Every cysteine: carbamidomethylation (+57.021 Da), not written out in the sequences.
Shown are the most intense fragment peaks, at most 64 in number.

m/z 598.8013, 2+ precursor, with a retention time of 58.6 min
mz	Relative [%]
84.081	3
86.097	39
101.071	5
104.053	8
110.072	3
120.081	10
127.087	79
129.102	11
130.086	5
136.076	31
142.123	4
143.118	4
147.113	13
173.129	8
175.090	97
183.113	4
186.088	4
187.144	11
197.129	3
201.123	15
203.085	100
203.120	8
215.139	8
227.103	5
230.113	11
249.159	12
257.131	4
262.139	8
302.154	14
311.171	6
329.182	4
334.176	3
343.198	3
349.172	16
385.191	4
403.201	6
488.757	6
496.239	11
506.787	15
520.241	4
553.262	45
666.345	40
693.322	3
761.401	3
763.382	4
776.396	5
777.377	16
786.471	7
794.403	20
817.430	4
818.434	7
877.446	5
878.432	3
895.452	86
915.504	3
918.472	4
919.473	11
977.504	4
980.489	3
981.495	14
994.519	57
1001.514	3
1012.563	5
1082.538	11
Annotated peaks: 84.08 [immonium K-NH3] | 86.10 [immonium L/I] | 101.07 [immonium Q] | 104.05 [immonium M] | 120.08 [immonium F] | 129.10 [y1-H2O] | 130.09 [y1-NH3] | 147.11 [y1] | 173.13 [internal VT-CO] | 175.09 [a2] | 183.11 [internal VT-H2O] | 201.12 [internal VT] | 203.09 [b2] | 230.11 [internal TQ] | 262.14 [y2] | 302.15 [b3] | 311.17 [internal VTQ-H2O] | 329.18 [internal VTQ] | 343.20 [internal TQL] | 349.17 [y3] | 385.19 [b4-H2O] | 403.20 [b4] | 488.76 [y9-H2O^2] | 496.24 [y4] | 553.26 [y5] | 666.35 [y6] | 776.40 [y7-H2O] | 777.38 [y7-NH3] | 794.40 [y7] | 877.45 [y8-H2O] | 878.43 [y8-NH3] | 895.45 [y8] | 994.52 [y9]
Interpretation: AMVTQLGFSDK
Chance of being right: 99%
Other possibilities: none found
Chemical formula: C52H85N13O17S | Precursor error: -2.2 ppm | Share of listed intensity explained: 71% | Bond coverage: 9 of 10 | Observed mass: 1195.588 Da

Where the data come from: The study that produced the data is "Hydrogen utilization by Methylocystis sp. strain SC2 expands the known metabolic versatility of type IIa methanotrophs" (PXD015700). The analysed material came from Methylocystis hydrogenophila. Sample details: strain: SC2; material: cells. Protease for the digest: trypsin. Run on Q Exactive.